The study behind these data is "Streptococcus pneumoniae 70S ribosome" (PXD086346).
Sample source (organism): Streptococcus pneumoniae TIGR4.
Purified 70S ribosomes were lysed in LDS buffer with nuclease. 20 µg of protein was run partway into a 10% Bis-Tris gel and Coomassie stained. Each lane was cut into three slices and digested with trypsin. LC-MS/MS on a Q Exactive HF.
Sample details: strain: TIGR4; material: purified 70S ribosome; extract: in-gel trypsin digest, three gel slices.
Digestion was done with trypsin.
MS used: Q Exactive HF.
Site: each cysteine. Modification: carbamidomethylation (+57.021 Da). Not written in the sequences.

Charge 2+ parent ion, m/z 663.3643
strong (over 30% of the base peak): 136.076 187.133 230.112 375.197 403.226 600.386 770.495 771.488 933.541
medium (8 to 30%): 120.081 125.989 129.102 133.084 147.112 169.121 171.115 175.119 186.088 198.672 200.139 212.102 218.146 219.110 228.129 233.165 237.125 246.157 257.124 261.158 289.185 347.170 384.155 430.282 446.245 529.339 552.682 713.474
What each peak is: 175.119: y1; 246.157: y2; 430.282: y4; 529.339: y5; 600.386: y6; 713.474: y7; 770.495: y8; 933.541: y9; 230.112: b3; 212.102: b3-H2O; 171.115: int GI; 384.155: int YYG; 136.076: immonium Y
What it could be: {"GATYYGIAVALAR": 0.99}
Modified residues: none
Calculated monoisotopic mass: 1324.7139 Da
Precursor mass error: +0.1 ppm
Intensity explained: 49%
Protein's organism: Streptococcus pneumoniae
Order taken from the database: G1-T3, A10-L11